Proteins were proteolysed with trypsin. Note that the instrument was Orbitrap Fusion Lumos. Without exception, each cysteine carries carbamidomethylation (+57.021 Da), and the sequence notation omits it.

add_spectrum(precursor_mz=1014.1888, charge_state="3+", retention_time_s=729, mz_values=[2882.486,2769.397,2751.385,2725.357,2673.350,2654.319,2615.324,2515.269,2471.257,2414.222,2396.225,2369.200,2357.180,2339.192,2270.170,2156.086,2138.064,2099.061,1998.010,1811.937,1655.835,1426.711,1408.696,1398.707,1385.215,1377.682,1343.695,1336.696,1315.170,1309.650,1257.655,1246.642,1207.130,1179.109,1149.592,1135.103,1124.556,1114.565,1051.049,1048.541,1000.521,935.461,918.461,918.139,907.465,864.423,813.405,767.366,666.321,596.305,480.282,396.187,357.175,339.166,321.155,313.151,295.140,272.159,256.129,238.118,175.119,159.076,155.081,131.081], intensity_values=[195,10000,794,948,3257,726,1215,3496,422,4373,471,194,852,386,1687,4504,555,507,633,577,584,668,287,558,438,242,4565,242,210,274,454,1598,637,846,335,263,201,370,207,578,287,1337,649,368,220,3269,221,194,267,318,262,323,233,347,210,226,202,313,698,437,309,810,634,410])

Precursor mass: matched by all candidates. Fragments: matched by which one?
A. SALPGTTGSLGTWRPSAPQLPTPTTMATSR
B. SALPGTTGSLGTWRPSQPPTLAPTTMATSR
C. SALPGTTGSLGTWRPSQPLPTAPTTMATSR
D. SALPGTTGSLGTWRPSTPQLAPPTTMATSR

It is B, SALPGTTGSLGTWRPSQPPTLAPTTMATSR. Compare the matched b and y ions: 19 for A, 24 for B, 22 for C and 19 for D.

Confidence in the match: firm, 99%
Peak annotations: 175.119 [y1], 666.321 [y6], 767.366 [y7], 864.423 [y8], 935.461 [y9], 1048.541 [y10], 1149.592 [y11], 1246.642 [y12], 1343.695 [y13], 1655.835 [y16], 1811.937 [y17], 1998.010 [y18], 2099.061 [y19], 2156.086 [y20], 1135.103 [y21 2+], 1207.130 [y23 2+], 1257.655 [y24 2+], 2615.324 [y25], 1336.696 [y26 2+], 2769.397 [y27], 1385.215 [y27 2+], 2882.486 [y28], 159.076 [b2], 272.159 [b3], 2138.064 [y20-H2O], 2339.192 [y22-NH3], 2396.225 [y23-NH3], 2654.319 [y26-H2O], 2751.385 [y27-H2O], 1179.109 [b24-H2O 2+], 131.081 [a2], 155.081 [PG internal], 238.118 [PGT-H2O internal], 256.129 [PGT internal], 295.140 [PSQ-H2O internal], 313.151 [PSQ internal], 357.175 [PGTT internal], 480.282 [PPTLA internal]